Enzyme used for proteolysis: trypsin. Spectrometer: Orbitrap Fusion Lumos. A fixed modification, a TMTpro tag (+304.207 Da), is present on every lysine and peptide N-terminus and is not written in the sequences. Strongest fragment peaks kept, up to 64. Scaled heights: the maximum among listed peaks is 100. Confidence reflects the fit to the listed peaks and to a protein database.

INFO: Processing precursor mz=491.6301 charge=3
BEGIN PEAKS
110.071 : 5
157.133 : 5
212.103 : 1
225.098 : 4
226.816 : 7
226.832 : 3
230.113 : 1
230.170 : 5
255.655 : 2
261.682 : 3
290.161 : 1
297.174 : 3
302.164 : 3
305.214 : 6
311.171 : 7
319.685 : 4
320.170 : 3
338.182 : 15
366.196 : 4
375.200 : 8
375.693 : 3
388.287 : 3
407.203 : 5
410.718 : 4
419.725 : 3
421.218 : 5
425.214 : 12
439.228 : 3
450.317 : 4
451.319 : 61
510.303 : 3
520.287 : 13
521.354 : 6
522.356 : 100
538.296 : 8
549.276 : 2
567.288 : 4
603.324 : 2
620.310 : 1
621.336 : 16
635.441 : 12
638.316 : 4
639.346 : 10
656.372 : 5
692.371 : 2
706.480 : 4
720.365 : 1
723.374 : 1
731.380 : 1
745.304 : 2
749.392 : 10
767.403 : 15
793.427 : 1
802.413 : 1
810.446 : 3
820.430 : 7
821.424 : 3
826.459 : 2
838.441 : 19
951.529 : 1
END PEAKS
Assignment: QYQNLAK
ID confidence: less likely, 35%
Interpreted peaks: 451.319 = y1 | 522.356 = y2 | 261.682 = y2++ | 635.441 = y3 | 838.441 = b4 | 951.529 = b5 | 820.430 = b4-H2O | 810.446 = a4 | 305.214 = whole tag